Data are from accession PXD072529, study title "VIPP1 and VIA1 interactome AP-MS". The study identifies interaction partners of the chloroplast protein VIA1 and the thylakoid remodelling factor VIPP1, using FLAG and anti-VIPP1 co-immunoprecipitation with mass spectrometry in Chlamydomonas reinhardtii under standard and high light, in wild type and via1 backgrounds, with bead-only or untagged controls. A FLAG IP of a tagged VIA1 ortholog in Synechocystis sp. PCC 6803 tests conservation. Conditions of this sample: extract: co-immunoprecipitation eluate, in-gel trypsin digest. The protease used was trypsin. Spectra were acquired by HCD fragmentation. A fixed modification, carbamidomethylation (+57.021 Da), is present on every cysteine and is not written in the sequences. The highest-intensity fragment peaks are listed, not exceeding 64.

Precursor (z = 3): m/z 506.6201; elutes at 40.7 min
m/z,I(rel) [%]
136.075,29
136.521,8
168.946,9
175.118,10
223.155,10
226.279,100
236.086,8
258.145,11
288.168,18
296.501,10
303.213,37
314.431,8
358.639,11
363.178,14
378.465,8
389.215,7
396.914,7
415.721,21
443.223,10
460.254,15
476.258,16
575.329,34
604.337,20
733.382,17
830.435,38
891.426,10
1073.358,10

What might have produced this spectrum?
PQHIVLPESVDKR
Reliability: 99%

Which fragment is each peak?
y1 175.118, b5++ 288.168, y2 303.213, b3 363.178, y7++ 415.721, b4 476.258, b5 575.329, y5 604.337, y6 733.382, y7 830.435

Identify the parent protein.
Phosphate acetyltransferase (CHLRE_17g699000v5, A0A2K3CNT9, Chlamydomonas reinhardtii), residues 490 to 502.

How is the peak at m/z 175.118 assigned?
m/z 175.118, ion y1, the last residue (R), charge 1+.